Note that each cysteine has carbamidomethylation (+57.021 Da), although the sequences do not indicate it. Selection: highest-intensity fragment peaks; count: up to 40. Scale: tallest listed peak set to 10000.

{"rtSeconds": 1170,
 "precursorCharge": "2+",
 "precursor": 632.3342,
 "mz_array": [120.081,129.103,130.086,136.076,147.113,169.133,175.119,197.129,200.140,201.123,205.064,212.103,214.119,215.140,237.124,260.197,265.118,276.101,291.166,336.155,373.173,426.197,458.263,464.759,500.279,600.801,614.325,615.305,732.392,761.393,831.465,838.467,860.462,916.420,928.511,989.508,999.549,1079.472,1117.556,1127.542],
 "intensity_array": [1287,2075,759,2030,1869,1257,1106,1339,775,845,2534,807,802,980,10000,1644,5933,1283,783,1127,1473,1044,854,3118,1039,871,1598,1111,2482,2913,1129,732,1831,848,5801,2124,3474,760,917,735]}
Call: TYAPVNDVLSGK 0.99
Elemental formula: C56H90N14O19 | Theoretical neutral mass: 1262.6507 Da | Mass error: +2.5 ppm | Explained intensity: 65% | Backbone bonds with an ion: 6 of 11 | Source protein: Asparagine--tRNA ligase (asnS, Q9KSF9) | Location: 2-13 | Precursor neutral mass: 1262.654 Da
Assignments: 129.103 = y1-H2O, 130.086 = y1-NH3, 136.076 = Y immonium, 147.113 = y1, 169.133 = PV-CO internal, 197.129 = PV internal, 201.123 = LS internal, 214.119 = VN internal, 237.124 = a2, 265.118 = b2, 291.166 = y3, 336.155 = b3, 426.197 = PVND internal, 464.759 = y9++, 500.279 = y10++, 732.392 = y7, 831.465 = y8, 928.511 = y9, 999.549 = y10, 1117.556 = b11

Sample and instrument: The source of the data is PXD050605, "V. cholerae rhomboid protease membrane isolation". Origin (species): Vibrio cholerae O1 biovar El Tor str. N16961. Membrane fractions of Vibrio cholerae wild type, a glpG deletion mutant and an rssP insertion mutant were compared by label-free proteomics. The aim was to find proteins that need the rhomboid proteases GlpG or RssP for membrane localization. Experimental condition: strain: N16961; material: membrane fraction; fraction: gel band 10. The proteins had been digested by trypsin. What were the spectra measured on? Orbitrap Fusion Lumos.